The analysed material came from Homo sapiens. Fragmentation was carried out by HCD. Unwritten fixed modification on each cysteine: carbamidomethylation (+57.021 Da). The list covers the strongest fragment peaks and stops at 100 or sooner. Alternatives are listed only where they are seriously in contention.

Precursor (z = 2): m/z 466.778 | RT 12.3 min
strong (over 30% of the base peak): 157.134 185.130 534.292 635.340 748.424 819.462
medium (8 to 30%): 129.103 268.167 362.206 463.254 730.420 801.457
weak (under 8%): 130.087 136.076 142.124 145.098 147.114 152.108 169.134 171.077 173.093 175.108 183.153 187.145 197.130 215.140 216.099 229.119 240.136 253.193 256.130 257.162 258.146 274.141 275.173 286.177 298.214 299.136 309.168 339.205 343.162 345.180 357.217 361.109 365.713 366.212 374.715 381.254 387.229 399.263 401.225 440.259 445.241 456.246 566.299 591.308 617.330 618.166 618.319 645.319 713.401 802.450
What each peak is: 748.42 y7, 635.34 y6, 185.13 b2, 819.46 y8, 157.13 a2, 534.29 y5, 362.21 y3, 463.25 y4, 730.42 y7-H2O, 801.46 y8-H2O, 129.10 y1-H2O, 268.17 int. ALT-H2O, 258.15 y2-NH3, 215.14 int. LT, 147.11 y1, 286.18 int. ALT, 187.15 int. LT-CO, 173.09 int. TA, 130.09 y1-NH3, 275.17 y2, 617.33 y6-H2O, 216.10 int. SQ, 257.16 y2-H2O, 197.13 int. LT-H2O, 618.32 y6-NH3, 445.24 y4-H2O, 387.23 int. LTAT, 357.22 int. ALTA, 345.18 y3-NH3, 401.23 y8-H2O^2, 298.21 b3, 374.72 y7^2, 274.14 int. TAT, 399.26 b4, 309.17 y6-H2O^2, 381.25 b4-H2O, 365.71 y7-H2O^2, 256.13 int. TAT-H2O, 145.10 int. TA-CO
Proposed sequence: IALTATSQK (firm)
Molecular formula: C40H73N11O14
Calculated monoisotopic mass: 931.5338 Da
Matched intensity: 93%
Source protein: Gamma-parvin (PARVG, Q9HBI0)
Position in protein: 95-103
Species: Homo sapiens
Precursor neutral mass: 931.541 Da
Residues the ladder does not order: none